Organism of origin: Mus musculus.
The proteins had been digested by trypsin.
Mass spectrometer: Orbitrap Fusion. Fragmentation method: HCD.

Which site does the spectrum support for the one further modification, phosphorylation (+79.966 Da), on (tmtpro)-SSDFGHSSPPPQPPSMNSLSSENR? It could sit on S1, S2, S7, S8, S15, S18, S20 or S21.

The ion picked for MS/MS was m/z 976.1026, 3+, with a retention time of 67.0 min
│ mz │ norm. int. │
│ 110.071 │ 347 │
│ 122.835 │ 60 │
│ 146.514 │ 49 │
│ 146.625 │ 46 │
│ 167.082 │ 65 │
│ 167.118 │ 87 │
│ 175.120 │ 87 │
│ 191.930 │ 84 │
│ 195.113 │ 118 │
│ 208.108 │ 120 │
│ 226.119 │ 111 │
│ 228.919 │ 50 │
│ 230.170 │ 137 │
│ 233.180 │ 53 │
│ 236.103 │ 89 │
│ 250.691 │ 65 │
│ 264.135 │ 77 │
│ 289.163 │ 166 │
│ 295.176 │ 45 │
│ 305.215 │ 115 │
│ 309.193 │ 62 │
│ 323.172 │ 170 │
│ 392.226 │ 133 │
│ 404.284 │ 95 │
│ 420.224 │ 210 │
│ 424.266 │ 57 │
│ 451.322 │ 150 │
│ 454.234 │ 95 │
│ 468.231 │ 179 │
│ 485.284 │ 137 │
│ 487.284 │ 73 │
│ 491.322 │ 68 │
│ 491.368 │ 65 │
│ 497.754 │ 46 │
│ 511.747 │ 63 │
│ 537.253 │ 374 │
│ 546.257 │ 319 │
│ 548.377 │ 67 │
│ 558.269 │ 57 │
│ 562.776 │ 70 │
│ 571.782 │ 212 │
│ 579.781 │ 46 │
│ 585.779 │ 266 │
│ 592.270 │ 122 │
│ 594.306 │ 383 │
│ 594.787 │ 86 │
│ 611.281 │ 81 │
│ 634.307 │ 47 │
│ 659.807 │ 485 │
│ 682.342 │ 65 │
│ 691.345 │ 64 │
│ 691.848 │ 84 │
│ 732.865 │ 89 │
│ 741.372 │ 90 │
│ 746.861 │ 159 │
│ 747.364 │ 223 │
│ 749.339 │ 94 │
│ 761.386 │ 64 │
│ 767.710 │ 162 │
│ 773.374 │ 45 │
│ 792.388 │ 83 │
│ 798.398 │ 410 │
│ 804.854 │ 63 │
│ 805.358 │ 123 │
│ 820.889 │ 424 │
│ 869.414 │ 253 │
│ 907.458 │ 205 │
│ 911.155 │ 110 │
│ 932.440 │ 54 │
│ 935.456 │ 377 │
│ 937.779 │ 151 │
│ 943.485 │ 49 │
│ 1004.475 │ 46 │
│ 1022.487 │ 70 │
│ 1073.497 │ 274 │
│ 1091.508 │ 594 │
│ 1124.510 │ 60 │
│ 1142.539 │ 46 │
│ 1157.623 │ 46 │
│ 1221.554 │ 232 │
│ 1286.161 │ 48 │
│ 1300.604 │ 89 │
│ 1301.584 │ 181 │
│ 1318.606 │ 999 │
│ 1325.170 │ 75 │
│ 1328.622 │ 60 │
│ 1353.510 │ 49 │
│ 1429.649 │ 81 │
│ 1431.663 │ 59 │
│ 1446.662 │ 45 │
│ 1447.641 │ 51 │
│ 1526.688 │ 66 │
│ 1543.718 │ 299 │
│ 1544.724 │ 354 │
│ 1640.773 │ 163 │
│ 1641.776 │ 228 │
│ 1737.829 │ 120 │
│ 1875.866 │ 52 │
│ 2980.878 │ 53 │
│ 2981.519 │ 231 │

The observation of b(7)²⁺ at 511.747 and b(7) at 1022.487 is consistent with S8 and inconsistent with S7. The fragment evidence, b(3) at 594.306, b(5) at 798.398 and b(6) at 935.456, agrees with S8 but not with S2. Judged by b(3) at 594.306, b(5) at 798.398 and b(6) at 935.456, the fit is to S8 and not to S1. Position of the modification: S8. Written out: (tmtpro)-SSDFGHSS(ph)PPPQPPSMNSLSSENR.

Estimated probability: 99%
Ions assigned:
y(1) +R 175.120
y(2) +N 289.163
y(5) +SSE 592.270
y(7) +SL 792.388
y(10) +SMN 1124.510
y(11) +P 1221.554
y(11)²⁺ 611.281
y(12) +P 1318.606
y(12)²⁺ 659.807
y(13) +Q 1446.662
y(14) +P 1543.718
y(15) +P 1640.773
y(15)²⁺ 820.889
y(16) +P 1737.829
y(16)²⁺ 869.414
b(3) +(tmtpro)-SSD 594.306
b(4) +F 741.372
b(5) +G 798.398
b(6) +H 935.456
b(6)²⁺ 468.231
b(7) +S 1022.487
b(7)²⁺ 511.747
b(12)²⁺ 804.854
y(12)-H2O 1300.604
y(12)-NH3 1301.584
y(13)-NH3 1429.649
y(14)-NH3 1526.688
b(7)-H2O 1004.475
b(8)-H3PO4 1091.508
b(8)-H3PO4²⁺ 546.257
b(9)-H3PO4²⁺ 594.787
a(6) 907.458
int(PP-CO) 167.118
int(PP) 195.113
int(PQ) 226.119
int(PPQ) 323.172
int(PPPQ) 420.224
imm. H 110.071
tag ion 305.215
y(14) isotope 1544.724
y(15) isotope 1641.776